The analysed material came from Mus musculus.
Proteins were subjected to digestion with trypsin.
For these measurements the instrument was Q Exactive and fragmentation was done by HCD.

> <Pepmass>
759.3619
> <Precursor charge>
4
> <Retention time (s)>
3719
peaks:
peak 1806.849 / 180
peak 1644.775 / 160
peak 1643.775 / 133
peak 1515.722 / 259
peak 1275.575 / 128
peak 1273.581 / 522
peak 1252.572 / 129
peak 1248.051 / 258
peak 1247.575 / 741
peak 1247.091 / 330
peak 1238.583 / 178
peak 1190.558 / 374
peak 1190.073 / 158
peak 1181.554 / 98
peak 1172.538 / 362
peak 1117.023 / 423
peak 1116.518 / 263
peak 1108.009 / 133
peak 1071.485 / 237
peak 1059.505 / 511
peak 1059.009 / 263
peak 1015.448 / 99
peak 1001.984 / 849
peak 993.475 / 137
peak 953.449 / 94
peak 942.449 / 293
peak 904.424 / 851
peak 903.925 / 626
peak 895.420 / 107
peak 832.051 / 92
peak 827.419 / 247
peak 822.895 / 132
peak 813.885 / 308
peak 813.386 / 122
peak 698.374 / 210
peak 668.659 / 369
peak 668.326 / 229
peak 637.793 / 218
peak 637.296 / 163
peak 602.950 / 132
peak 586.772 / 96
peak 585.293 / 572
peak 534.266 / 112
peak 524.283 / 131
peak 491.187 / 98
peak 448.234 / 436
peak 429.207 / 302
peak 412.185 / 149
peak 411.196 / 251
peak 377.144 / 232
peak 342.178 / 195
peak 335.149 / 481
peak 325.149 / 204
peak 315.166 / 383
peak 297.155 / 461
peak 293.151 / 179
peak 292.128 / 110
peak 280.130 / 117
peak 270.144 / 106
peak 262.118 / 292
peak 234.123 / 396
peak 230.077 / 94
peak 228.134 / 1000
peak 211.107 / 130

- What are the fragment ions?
  211.11 is b2-NH3+, 228.13 is b2+, 230.08 is internal-DN, 234.12 is internal-NF-CO, 262.12 is internal-NF, 292.13 is internal-YQ, 293.15 is y4++, 297.16 is internal-INS-H2O, 315.17 is internal-INS, 325.15 is b3-NH3+, 335.15 is y2+, 342.18 is b3+, 377.14 is internal-NFD, 411.20 is b4-H2O+, 412.19 is b4-NH3+, 429.21 is b4+, 448.23 is y3+, 491.19 is internal-NFDN, 524.28 is b5-H2O+, 534.27 is internal-YQK[+114.0429], 585.29 is y4+, 586.77 is y9++, 602.95 is y13+++, 637.30 is y10++, 637.79 is y10++ M+1, 668.33 is y15+++, 668.66 is y15+++ M+1, 698.37 is y5+, 813.39 is y12-H2O++, 813.89 is y12-NH3++, 827.42 is y6+, 895.42 is y13-NH3++, 903.93 is y13++, 904.42 is y13++ M+1, 942.45 is y7+, 953.45 is y14++, 993.48 is y15-NH3++, 1001.98 is y15++, 1015.45 is b9-NH3+, 1059.01 is y16++, 1059.51 is y16++ M+1, 1071.49 is y8+, 1108.01 is y17-NH3++, 1116.52 is y17++, 1117.02 is y17++ M+1, 1172.54 is y9+, 1181.55 is y18-NH3++, 1247.09 is y19++, 1273.58 is y10+, 1515.72 is y11+, 1643.78 is y12+, 1644.78 is y12+ M+1, 1806.85 is y13+

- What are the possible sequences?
  NINSINFDNPVYQK[+114.0429]TTEDELHIC[+57.0215]R (confidence 99%)